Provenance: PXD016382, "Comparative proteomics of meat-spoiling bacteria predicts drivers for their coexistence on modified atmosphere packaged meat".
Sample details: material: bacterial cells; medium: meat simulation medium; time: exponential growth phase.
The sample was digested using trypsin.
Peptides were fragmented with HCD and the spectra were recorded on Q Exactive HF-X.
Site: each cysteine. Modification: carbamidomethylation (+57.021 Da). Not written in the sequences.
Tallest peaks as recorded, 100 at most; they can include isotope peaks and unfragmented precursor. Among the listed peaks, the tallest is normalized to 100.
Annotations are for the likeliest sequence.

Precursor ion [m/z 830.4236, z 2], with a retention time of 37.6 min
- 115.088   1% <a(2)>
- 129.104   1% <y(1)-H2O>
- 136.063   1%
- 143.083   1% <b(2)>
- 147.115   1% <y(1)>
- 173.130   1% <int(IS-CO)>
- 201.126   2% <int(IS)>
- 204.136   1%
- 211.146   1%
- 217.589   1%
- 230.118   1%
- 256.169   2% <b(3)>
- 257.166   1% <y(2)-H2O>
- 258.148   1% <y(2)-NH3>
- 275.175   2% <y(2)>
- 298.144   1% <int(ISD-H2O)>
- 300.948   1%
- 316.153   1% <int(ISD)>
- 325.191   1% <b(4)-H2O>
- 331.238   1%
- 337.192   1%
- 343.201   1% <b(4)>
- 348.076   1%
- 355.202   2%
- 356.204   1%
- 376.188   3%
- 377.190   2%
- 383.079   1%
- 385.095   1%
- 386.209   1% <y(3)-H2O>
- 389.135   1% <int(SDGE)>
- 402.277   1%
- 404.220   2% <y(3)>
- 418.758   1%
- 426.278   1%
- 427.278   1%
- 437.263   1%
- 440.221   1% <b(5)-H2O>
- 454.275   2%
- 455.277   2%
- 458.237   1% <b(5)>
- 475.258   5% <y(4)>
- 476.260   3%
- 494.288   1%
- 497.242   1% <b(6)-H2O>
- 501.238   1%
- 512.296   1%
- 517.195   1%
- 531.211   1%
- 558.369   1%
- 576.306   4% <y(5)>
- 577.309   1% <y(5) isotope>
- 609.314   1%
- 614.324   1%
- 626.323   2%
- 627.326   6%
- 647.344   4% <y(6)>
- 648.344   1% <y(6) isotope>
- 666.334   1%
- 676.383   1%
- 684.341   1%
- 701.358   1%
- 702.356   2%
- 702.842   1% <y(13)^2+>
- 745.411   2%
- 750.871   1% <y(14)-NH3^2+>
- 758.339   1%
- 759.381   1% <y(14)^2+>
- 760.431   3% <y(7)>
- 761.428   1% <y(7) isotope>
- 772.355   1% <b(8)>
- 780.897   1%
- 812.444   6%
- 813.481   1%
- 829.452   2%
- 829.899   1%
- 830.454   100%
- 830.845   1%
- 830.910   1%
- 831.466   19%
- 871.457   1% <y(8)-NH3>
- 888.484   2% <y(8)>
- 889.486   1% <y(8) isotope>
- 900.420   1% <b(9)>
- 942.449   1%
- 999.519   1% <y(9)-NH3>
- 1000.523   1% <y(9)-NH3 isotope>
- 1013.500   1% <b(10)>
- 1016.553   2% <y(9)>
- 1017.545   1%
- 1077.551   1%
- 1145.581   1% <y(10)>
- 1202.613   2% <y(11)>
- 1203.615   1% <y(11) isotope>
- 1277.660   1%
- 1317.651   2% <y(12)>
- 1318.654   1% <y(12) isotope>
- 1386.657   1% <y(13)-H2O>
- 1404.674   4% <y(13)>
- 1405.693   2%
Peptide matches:
1. AAISDGEQQLATAEQK: 99%
Theoretical neutral mass: 1658.8111 Da; Explained intensity: 25%; Bond coverage: 14 of 15; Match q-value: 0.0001; Protein: FtsX-like permease family protein (RAK27_01070, A0AAW9K4I5); Position in protein: 277-292; Taxon: Carnobacterium maltaromaticum; Precursor neutral mass: 1658.833 Da